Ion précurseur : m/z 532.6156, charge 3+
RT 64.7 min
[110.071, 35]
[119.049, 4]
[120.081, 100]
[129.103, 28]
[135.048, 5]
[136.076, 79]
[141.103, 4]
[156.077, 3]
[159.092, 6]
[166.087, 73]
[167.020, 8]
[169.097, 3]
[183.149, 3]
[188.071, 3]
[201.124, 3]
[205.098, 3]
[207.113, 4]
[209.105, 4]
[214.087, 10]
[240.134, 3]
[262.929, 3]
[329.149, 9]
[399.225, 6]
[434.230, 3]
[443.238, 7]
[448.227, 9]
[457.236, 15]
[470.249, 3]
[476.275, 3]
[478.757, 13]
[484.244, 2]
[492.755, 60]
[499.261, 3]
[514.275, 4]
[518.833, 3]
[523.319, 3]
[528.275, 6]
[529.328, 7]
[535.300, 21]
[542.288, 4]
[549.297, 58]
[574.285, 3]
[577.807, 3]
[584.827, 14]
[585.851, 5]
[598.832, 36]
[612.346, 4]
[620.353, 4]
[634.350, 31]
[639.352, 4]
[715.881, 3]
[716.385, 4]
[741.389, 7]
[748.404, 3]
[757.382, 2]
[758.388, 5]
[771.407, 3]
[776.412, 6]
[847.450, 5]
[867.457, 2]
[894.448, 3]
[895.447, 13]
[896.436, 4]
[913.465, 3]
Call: KRNDYVHALVAYF, 99%
PTMs: none
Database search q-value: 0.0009
Neutral mass: 1594.825 Da
Residues whose order the peaks leave open: K1-D4, Y5-V6
Fragment assignments:
[110.071, 35] (imm(H))
[119.049, 4] (?)
[120.081, 100] (imm(F))
[129.103, 28] (?)
[135.048, 5] (?)
[136.076, 79] (imm(Y))
[141.103, 4] (?)
[156.077, 3] (?)
[159.092, 6] (?)
[166.087, 73] (y1)
[167.020, 8] (?)
[169.097, 3] (?)
[183.149, 3] (?)
[188.071, 3] (?)
[201.124, 3] (?)
[205.098, 3] (?)
[207.113, 4] (?)
[209.105, 4] (int. HA)
[214.087, 10] (?)
[240.134, 3] (?)
[262.929, 3] (?)
[329.149, 9] (y2)
[399.225, 6] (?)
[434.230, 3] (?)
[443.238, 7] (?)
[448.227, 9] (b7-H2O^2+)
[457.236, 15] (b7^2+)
[470.249, 3] (?)
[476.275, 3] (?)
[478.757, 13] (?)
[484.244, 2] (b8-NH3^2+)
[492.755, 60] (b8^2+)
[499.261, 3] (y4)
[514.275, 4] (b4)
[518.833, 3] (?)
[523.319, 3] (?)
[528.275, 6] (?)
[529.328, 7] (?)
[535.300, 21] (?)
[542.288, 4] (?)
[549.297, 58] (b9^2+)
[574.285, 3] (?)
[577.807, 3] (?)
[584.827, 14] (?)
[585.851, 5] (?)
[598.832, 36] (b10^2+)
[612.346, 4] (y5)
[620.353, 4] (?)
[634.350, 31] (b11^2+)
[639.352, 4] (?)
[715.881, 3] (b12^2+)
[716.385, 4] (b12^2+ isotope)
[741.389, 7] (?)
[748.404, 3] (?)
[757.382, 2] (?)
[758.388, 5] (?)
[771.407, 3] (?)
[776.412, 6] (b6)
[847.450, 5] (?)
[867.457, 2] (?)
[894.448, 3] (?)
[895.447, 13] (b7-H2O)
[896.436, 4] (b7-NH3)
[913.465, 3] (b7)

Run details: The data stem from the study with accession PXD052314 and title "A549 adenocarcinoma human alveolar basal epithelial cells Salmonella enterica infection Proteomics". The study covers Escherichia coli and Homo sapiens. Experimental condition: strain: A549; material: cells. No protease digestion was performed before the peptides were measured. The fragmentation method was HCD, and the measurements were made on Orbitrap Exploris 480.